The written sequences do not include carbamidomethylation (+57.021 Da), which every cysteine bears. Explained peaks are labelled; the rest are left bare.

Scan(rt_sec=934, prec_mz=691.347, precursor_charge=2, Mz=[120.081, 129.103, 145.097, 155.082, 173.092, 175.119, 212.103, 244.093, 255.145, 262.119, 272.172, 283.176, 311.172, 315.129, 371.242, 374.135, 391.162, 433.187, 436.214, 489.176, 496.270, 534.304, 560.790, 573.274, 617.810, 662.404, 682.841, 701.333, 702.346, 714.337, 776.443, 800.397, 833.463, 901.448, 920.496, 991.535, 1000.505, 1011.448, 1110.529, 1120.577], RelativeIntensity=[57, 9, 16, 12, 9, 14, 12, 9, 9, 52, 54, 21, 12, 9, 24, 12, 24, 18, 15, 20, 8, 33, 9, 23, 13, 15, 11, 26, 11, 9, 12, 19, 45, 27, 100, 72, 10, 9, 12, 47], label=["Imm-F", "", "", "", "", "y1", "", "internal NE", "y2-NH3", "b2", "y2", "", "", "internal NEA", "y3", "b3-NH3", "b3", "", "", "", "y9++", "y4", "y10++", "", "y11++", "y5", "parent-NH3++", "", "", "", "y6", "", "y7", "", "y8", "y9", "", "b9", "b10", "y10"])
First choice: FNEASGNKYVPR
Confidence: secure
Modified residues: none; Molecular formula: C61H92N18O19; Calculated mass: 1380.6786 Da; Bond coverage: 11 of 11; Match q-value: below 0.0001; Neutral mass: 1380.679 Da; Specificity: one end was not made by the enzyme; Order taken from the database: none

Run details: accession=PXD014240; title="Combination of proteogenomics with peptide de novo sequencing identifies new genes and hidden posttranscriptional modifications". Sample source (organism): Sordaria macrospora. Recorded for this sample: strain: R19027 (wild type); genotype: wild type; genome: PRJNA391581; material: mycelium; time: 7 days; medium: BMM liquid medium; method: trypsin digestion, pH 8. Proteins were digested with trypsin.